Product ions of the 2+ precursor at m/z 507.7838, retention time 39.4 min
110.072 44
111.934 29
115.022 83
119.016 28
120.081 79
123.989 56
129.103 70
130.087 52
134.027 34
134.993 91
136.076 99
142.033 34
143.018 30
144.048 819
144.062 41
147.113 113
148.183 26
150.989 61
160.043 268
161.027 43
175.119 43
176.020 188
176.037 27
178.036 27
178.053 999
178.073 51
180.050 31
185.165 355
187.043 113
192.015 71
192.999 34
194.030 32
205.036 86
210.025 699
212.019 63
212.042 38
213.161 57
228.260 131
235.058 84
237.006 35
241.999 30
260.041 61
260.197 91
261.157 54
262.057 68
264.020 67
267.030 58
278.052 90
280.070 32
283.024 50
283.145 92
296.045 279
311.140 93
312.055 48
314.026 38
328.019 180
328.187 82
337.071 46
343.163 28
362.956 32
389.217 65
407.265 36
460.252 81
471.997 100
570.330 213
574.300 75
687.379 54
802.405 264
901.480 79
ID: IVDLNAGANK
Match probability: 99%
Modifications: none
Elemental formula: C43H75N13O15
Theoretical neutral mass: 1013.5506 Da
Precursor mass error: +2.5 ppm
Share of listed intensity explained: 18%
Bond coverage: 8 of 9
Observed mass: 1013.553 Da
Specificity: one end was not made by the enzyme
Order not shown by the fragments: G7-A8
Peak labels: {"y1": 147.113, "y2": 261.157, "y4": 389.217, "y5": 460.252, "y6": 574.300, "y7": 687.379, "y8": 802.405, "y9": 901.480, "b2": 213.161, "b3": 328.187, "y1-H2O": 129.103, "y1-NH3": 130.087, "a2": 185.165}

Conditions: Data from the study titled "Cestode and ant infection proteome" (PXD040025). Biological source: Temnothorax nylanderi. For digestion, trypsin was used. Tandem mass spectra were obtained on Q Exactive HF by means of HCD fragmentation.